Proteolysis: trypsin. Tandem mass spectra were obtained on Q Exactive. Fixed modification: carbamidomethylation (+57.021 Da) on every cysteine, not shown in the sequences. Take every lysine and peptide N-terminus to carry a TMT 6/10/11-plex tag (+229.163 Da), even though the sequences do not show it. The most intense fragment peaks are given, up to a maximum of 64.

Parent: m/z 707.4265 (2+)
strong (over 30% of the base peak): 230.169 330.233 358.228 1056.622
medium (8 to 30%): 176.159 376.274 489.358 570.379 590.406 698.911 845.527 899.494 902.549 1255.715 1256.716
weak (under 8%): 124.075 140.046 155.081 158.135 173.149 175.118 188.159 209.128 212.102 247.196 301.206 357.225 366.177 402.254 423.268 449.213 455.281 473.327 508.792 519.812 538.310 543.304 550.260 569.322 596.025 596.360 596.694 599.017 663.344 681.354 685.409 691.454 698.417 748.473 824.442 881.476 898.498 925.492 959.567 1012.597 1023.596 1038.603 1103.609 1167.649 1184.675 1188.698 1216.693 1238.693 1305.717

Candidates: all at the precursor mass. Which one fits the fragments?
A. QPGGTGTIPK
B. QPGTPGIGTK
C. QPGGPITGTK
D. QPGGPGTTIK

Option D.

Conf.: very high, 99%
Fragment annotation: internal PG 155.081 | internal PGG 212.102 | whole tag 230.169 | a1+ 330.233 | b1+ 358.228 | internal PGGPG 366.177 | y1+ 376.274 | y6++ 423.268 | b2+ 455.281 | y2+ 489.358 | y9-H2O++ 519.812 | b4+ 569.322 | y3+ 590.406 | y4+ 691.454 | precursor-H2O++ 698.417 | precursor-NH3++ 698.911 | y5+ 748.473 | b7+ 824.442 | y6+ 845.527 | y7+ 902.549 | b8+ 925.492 | y8+ 959.567 | y9-H2O+ 1038.603 | y9+ 1056.622